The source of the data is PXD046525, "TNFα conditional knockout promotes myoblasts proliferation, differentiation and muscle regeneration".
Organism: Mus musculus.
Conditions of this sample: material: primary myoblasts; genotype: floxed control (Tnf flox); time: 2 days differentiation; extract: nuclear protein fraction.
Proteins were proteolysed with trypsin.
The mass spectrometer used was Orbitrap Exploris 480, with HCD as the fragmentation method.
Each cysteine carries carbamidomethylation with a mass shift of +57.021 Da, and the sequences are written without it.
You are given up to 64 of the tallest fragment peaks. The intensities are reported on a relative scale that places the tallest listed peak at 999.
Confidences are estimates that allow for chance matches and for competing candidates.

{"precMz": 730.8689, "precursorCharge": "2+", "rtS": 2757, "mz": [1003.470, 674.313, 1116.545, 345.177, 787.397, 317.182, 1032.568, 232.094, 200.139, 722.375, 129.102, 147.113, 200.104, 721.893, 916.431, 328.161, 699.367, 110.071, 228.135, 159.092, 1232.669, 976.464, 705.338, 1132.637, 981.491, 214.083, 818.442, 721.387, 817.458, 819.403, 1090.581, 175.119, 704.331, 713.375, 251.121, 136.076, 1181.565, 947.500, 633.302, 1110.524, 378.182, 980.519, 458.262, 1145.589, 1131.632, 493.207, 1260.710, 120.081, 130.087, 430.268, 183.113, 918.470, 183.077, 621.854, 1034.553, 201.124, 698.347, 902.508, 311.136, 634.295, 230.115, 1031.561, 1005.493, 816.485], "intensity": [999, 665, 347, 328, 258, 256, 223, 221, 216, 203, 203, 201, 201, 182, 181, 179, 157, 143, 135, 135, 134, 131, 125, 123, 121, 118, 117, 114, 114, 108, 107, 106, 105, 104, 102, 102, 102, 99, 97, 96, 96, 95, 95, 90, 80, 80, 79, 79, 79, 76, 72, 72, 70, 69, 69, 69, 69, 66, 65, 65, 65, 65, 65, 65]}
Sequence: SSGLISELPSEEGR
Probability: 99%
Alternatives: none close
Modified residues: none; Elemental formula: C60H101N17O25; Mass error: +5.3 ppm; Bond coverage: 7 of 13; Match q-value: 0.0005; Source protein: F-actin-uncapping protein LRRC16A (Carmil1, Q6EDY6); Species: Mus musculus; Measured neutral mass: 1459.723 Da; Order not fixed by the main ion series: S1-G3, P9-G13
Explained peaks:
1003.470 → y9
674.313 → y6
1116.545 → y10
345.177 → b4
787.397 → y7
317.182 → a4
232.094 → b3
916.431 → y8
214.083 → b3-H2O
175.119 → y1
458.262 → b5
430.268 → a5